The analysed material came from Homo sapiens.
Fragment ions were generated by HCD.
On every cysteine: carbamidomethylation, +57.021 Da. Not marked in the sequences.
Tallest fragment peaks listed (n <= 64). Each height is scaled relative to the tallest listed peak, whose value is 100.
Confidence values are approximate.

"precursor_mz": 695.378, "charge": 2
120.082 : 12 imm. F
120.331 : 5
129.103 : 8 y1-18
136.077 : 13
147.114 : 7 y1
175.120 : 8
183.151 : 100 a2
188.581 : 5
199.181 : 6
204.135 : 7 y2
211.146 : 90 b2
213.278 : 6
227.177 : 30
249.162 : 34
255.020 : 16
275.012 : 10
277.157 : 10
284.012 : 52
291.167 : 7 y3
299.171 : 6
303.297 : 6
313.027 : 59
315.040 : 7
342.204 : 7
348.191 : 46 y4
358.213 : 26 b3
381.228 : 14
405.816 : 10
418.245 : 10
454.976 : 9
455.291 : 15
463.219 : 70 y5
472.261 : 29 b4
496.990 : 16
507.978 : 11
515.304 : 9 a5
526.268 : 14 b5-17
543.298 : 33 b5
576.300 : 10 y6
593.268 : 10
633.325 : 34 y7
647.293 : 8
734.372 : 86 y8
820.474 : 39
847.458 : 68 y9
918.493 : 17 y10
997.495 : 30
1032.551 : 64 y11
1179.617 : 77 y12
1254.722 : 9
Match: PLFNAITGLN[+0.9840]GSGK
Probability correct: 0.99
Mods: deamidation on N10; Calculated mass: 1388.7300 Da; Intensity explained: 64%; Bonds covered: 12 of 13; Species: Homo sapiens; Order taken from the database: P1-L2